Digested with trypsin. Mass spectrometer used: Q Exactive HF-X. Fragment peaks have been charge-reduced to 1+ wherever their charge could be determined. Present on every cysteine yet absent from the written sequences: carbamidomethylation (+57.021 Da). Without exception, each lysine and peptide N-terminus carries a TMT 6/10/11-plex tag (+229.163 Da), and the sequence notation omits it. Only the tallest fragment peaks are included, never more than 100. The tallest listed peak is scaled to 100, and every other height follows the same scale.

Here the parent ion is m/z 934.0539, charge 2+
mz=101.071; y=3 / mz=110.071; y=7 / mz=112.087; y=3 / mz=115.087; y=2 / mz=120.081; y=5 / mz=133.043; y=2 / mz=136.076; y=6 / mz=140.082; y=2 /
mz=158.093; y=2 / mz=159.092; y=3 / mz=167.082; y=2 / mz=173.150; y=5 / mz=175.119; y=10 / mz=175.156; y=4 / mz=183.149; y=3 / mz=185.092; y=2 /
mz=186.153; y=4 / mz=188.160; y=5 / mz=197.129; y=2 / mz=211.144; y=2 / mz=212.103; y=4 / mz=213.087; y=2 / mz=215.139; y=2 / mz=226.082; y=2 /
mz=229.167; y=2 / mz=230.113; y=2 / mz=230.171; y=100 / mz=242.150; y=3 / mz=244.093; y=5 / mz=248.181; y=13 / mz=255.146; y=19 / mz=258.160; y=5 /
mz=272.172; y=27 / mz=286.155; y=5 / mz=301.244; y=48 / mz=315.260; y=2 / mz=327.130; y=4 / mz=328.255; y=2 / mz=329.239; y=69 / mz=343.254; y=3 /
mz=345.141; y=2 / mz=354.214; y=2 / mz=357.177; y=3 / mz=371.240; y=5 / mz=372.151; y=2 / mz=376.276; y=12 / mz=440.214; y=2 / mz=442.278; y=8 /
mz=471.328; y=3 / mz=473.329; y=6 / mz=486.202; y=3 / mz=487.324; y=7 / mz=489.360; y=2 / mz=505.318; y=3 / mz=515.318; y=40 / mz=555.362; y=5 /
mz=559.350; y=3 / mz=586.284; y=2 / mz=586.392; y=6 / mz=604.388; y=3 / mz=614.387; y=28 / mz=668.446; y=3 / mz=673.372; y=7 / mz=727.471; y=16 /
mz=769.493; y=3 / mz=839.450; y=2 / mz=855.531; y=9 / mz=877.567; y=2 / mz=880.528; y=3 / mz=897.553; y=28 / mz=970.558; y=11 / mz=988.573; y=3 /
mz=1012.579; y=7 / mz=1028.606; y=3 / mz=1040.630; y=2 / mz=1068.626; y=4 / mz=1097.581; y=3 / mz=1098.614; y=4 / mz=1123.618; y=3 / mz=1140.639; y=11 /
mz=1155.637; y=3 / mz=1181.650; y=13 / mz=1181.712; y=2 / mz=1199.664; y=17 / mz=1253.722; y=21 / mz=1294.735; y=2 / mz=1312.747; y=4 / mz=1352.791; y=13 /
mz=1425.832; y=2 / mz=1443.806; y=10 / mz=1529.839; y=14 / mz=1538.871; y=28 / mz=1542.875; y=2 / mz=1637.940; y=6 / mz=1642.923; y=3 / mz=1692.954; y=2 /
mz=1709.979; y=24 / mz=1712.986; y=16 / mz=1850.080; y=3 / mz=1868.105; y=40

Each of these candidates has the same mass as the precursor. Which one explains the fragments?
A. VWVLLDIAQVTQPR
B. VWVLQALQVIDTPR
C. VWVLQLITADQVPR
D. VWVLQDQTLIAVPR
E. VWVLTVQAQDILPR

Option D: VWVLQDQTLIAVPR.

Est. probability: 99%
Fragment annotation:
| m/z | ion |
|---|---|
| 175.119 | y1 |
| 272.172 | y2 |
| 371.240 | y3 |
| 442.278 | y4 |
| 555.362 | y5 |
| 668.446 | y6 |
| 769.493 | y7 |
| 897.553 | y8 |
| 1012.579 | y9 |
| 1140.639 | y10 |
| 1253.722 | y11 |
| 1352.791 | y12 |
| 1538.871 | y13 |
| 329.239 | b1 |
| 515.318 | b2 |
| 614.387 | b3 |
| 727.471 | b4 |
| 855.531 | b5 |
| 970.558 | b6 |
| 1098.614 | b7 |
| 1199.664 | b8 |
| 1312.747 | b9 |
| 1425.832 | b10 |
| 158.093 | y1-NH3 |
| 255.146 | y2-NH3 |
| 354.214 | y3-NH3 |
| 880.528 | y8-NH3 |
| 1123.618 | y10-NH3 |
| 1181.650 | b8-H2O |
| 1294.735 | b9-H2O |
| 301.244 | a1 |
| 487.324 | a2 |
| 586.392 | a3 |
| 197.129 | int VP |
| 212.103 | int QT-H2O |
| 215.139 | int TL |
| 230.113 | int QT |
| 242.150 | int LQ |
| 244.093 | int QD |
| 258.160 | int WV-CO |
| 286.155 | int WV |
| 327.130 | int DQT-H2O |
| 345.141 | int DQT |
| 357.177 | int LQD |
| 372.151 | int QDQ |
| 101.071 | imm(Q) |
| 112.087 | imm(R-NH3) |
| 159.092 | imm(W) |
| 230.171 | whole tag |